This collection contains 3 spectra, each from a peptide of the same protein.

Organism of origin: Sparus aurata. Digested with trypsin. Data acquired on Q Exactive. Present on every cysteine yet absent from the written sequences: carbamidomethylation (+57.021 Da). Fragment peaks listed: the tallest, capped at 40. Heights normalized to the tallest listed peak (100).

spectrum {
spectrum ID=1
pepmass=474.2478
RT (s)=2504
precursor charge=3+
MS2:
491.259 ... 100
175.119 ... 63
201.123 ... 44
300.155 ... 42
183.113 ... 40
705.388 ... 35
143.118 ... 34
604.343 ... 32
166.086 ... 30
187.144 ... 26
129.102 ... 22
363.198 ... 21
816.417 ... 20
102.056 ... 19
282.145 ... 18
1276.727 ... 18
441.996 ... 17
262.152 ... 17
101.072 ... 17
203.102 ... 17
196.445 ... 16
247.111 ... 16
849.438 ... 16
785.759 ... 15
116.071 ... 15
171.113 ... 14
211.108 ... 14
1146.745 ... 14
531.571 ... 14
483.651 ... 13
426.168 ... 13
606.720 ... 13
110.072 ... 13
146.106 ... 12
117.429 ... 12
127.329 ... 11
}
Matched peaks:
  175.119 y1 +R
  262.152 y2 +S
  363.198 y3 +T
  491.259 y4 +Q
  604.343 y5 +L
  705.388 y6 +T
  300.155 b3 +EVA
  816.417 y7-H2O
  211.108 b2-H2O
  282.145 b3-H2O
  102.056 a1
  201.123 a2
  143.118 int(VA-CO)
  171.113 int(VA)
  101.072 Q immonium
Top hit: EVAVSTETLQTSR (99%)

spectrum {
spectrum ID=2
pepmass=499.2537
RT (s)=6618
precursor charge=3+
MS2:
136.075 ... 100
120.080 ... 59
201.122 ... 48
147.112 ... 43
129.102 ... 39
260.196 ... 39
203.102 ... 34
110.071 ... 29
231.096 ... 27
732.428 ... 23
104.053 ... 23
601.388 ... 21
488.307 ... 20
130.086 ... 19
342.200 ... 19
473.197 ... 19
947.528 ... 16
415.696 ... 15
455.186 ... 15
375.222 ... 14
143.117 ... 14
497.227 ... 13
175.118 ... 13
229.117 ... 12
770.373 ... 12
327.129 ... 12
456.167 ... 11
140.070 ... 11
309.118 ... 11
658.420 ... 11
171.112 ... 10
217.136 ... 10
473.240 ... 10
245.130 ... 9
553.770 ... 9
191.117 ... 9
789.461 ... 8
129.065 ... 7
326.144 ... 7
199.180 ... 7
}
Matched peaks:
  147.112 y1 +K
  260.196 y2 +I
  375.222 y3 +D
  488.307 y4 +L
  601.388 y5 +L
  732.428 y6 +M
  473.197 b4
  129.102 y1-H2O
  130.086 y1-NH3
  326.144 b3-H2O
  327.129 b3-NH3
  455.186 b4-H2O
  456.167 b4-NH3
  201.122 int(LD-CO)
  217.136 int(ML-CO)
  229.117 int(LD)
  245.130 int(ML)
  342.200 int(LLD)
  473.240 int(MLLD)
  104.053 M immonium
  136.075 Y immonium
Top hit: QSQEYQMLLDIK (99%)

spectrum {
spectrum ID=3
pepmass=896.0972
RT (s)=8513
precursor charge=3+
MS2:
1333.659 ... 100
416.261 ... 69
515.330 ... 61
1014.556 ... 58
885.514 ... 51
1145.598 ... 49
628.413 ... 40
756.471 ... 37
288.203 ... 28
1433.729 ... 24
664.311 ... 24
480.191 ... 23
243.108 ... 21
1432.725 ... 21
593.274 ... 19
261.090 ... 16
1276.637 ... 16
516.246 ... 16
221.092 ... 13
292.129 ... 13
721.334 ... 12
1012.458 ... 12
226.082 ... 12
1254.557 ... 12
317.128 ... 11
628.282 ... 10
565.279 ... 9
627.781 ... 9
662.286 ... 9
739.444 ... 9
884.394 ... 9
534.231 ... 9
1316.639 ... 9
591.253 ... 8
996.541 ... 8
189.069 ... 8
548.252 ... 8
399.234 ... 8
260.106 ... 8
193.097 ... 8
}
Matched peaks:
  288.203 y2 +LR
  416.261 y3 +Q
  515.330 y4 +V
  628.413 y5 +L
  756.471 y6 +Q
  885.514 y7 +E
  1014.556 y8 +E
  1145.598 y9 +M
  1276.637 y10 +M
  1333.659 y11 +G
  1432.725 y12 +V
  221.092 b2 +YG
  480.191 b4 +MQ
  593.274 b5 +L
  664.311 b6 +A
  721.334 b7 +G
  884.394 b8 +Y
  1012.458 b9 +Q
  1254.557 b11 +NQ
  399.234 y3-NH3
  739.444 y6-NH3
  996.541 y8-H2O
  1316.639 y11-NH3
  193.097 a2
  565.279 a5
  189.069 int(GM)
  243.108 int(QN)
  260.106 int(MQ)
  261.090 int(ME)
  292.129 int(YQ)
  317.128 int(GMQ)
  534.231 int(YQNQ)
  1433.729 y12 13C
Top hit: YGMQLAGYQNQVGMMEEQLVQLR (99%)

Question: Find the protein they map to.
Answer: Keratin, type I cytoskeletal 13-like (LOC115575999, A0A671WEC4).

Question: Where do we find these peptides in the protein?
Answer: EVAVSTETLQTSR (300-312), YGMQLAGYQNQVGMMEEQLVQLR (350-372), QSQEYQMLLDIK (378-389).

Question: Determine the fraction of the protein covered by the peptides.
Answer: Of the 461 residues in the protein, the peptides cover 48, or 10%.